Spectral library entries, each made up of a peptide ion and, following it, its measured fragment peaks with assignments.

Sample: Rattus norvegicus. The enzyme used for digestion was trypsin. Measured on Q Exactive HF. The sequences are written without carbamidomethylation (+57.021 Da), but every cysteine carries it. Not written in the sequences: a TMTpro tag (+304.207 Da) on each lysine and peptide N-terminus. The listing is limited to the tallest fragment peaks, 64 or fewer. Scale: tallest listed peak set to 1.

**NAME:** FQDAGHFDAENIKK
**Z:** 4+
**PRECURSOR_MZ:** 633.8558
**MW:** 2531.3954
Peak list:
110.071:1.000 "imm H"
120.081:0.156 "imm F"
167.093:0.078
175.119:0.104
230.170:0.128
233.180:0.083
305.214:0.183 "intact tag"
323.225:0.156
369.224:0.070
388.288:0.068
440.283:0.064
451.320:0.299 "y1"
452.283:0.083 "b1"
508.341:0.084
534.321:0.270
539.326:0.161
548.374:0.067
605.394:0.106
686.394:0.077
695.369:0.418 "b3"
696.863:0.062
723.487:0.065
766.407:0.231 "b4"
823.427:0.707 "b5"
883.621:0.104 "y2"
932.491:0.278 "a6"
960.485:0.224 "b6"
1106.558:0.134
1107.539:0.130
1108.575:0.122
1110.080:0.145
1110.562:0.107
1110.749:0.116 "y4"
1111.552:0.140
1149.692:0.065
1153.704:0.108
1222.580:0.306 "b8"
1239.792:0.096 "y5"
1264.719:0.124
1267.204:0.164
1267.672:0.420
1268.731:0.096
1293.620:0.086 "b9"
1310.829:0.208 "y6"
1411.788:0.117
1415.802:0.138
1422.662:0.094 "b10"
1425.857:0.335 "y7"
1536.702:0.098 "b11"
1549.852:0.089
1567.851:0.065
1572.926:0.366 "y8"
1709.984:0.127 "y9"
1733.905:0.092
1835.154:0.076
1838.045:0.075 "y11"
1898.157:0.246
2193.108:0.095
2201.134:0.104
2210.138:0.110
2353.247:0.106
2358.263:0.070
2371.263:0.299
2374.273:0.442
END
Posterior probability: 99%

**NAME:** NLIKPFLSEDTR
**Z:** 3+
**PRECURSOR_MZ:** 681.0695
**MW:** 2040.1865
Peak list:
110.071:0.033
158.092:0.031 "y1-NH3"
175.119:0.132 "y1"
230.170:0.083
232.140:0.039
232.177:0.026
233.180:0.045
245.128:0.027 "int. PF"
259.140:0.037 "y2-NH3"
276.167:1.000 "y2"
305.214:0.088 "intact tag"
388.288:0.059
391.194:0.045 "y3"
419.257:0.124 "b1"
451.320:0.027
504.347:0.049 "a2"
532.341:0.151 "b2"
607.268:0.051 "y5"
617.432:0.026 "a3"
645.425:0.179 "b3"
662.454:0.029
689.314:0.027 "int. PFLSED"
720.353:0.041 "y6"
867.419:0.033 "y7"
916.591:0.039
917.592:0.209
921.605:0.096
947.449:0.037 "y8-NH3"
964.473:0.490 "y8"
1049.732:0.029 "a4"
1077.728:0.274 "b4"
1121.615:0.050
1236.637:0.034
1239.650:0.048
1321.849:0.066 "b6"
1352.736:0.035
1396.775:0.149 "y9"
1434.932:0.041 "b7"
1509.859:0.076 "y10"
1521.960:0.026 "b8"
1577.857:0.034
1605.901:0.199
1622.935:0.043 "y11"
1636.887:0.028
1648.886:0.050
1654.906:0.058
1702.897:0.088
1707.915:0.048
1710.923:0.062
1719.920:0.373
1726.943:0.528
1736.983:0.039
1748.917:0.067
1752.932:0.027
1756.943:0.064
1766.034:0.250 "b10"
1809.020:0.027
1812.029:0.061
1864.037:0.201
1881.057:0.583
1883.065:0.940
1911.061:0.064
2023.174:0.031
2041.194:0.695 "prec"
END
Posterior probability: 99%